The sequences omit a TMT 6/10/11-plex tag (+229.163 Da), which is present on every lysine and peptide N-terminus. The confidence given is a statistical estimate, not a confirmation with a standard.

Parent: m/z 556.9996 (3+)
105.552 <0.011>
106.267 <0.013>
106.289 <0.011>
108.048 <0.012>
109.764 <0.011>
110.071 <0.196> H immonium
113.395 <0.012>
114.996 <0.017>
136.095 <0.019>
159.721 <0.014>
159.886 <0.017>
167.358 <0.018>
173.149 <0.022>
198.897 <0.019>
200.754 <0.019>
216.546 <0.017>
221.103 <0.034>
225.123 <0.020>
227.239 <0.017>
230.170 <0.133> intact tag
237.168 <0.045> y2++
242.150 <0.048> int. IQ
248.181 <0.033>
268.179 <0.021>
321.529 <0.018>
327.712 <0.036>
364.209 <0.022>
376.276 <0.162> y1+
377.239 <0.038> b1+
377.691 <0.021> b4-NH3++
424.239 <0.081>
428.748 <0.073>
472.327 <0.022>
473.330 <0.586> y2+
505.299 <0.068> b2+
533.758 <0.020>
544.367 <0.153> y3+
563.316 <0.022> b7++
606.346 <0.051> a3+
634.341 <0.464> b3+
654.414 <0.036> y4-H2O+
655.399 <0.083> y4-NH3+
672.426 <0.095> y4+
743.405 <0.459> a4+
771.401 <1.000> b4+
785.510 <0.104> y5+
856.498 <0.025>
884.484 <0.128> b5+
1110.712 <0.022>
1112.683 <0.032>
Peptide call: FQEHIIQAPK, probability 99%
Molecular formula: C72[13C]8H127N17[15N]2O19 | Precursor error: +0.3 ppm | Explained intensity: 85% | Bond coverage: 9 of 9 | Residues the ladder does not order: none

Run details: organism=Canis lupus familiaris. Sample conditions: strain: MDCK-II. The protease used was trypsin. For these measurements the instrument was Orbitrap Fusion Lumos.